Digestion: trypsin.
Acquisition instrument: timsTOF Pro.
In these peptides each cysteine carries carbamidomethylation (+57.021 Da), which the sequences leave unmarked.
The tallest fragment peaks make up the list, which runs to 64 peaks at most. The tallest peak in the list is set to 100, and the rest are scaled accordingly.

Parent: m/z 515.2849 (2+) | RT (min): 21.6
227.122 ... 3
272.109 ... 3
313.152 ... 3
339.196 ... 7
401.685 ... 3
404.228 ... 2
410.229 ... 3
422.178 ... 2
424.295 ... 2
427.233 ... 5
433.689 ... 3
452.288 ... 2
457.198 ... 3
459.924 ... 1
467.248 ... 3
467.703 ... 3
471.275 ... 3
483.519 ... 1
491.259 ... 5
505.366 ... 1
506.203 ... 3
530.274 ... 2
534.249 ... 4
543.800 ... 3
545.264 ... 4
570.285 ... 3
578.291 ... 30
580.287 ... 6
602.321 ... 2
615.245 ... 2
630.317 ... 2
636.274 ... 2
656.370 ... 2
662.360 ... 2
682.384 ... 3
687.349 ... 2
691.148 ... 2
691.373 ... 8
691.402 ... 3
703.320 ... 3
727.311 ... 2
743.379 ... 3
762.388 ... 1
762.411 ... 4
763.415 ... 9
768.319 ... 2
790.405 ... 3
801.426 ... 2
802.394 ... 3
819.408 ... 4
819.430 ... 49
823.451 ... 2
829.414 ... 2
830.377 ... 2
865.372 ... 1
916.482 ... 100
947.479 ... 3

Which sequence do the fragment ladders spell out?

The neutral mass calculated from the precursor m/z 515.2849 and charge 2+ is 1028.555 Da.

Reading from the C-terminal end, the y series starts at water plus a proton (19.018):
y 404.228: +385.210 = unidentified residues
y 491.259: +87.031 = S
y 578.291: +87.032 = S
y 691.373: +113.082 = L/I
y 762.411: +71.038 = A
y 819.430: +57.019 = G
y 916.482: +97.052 = P
From the last y ion to the intact peptide (MH+): 113.08 = L/I

These steps get as far as LPGALSS[385.210], leaving the gaps open. I and L are not distinguished.

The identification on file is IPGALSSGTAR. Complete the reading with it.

385.210 Da is GTAR, whose residues add up to 385.207.
The whole peptide comes to 1028.561 Da, against 1028.555 measured.

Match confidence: 99%
Interpreted peaks:
y(4)	404.228
a(5)	424.295
b(5)	452.288
y(5)	491.259
y(6)	578.291
y(7)	691.373
y(8)	762.411
y(9)-H2O	801.426
y(9)	819.430
y(10)	916.482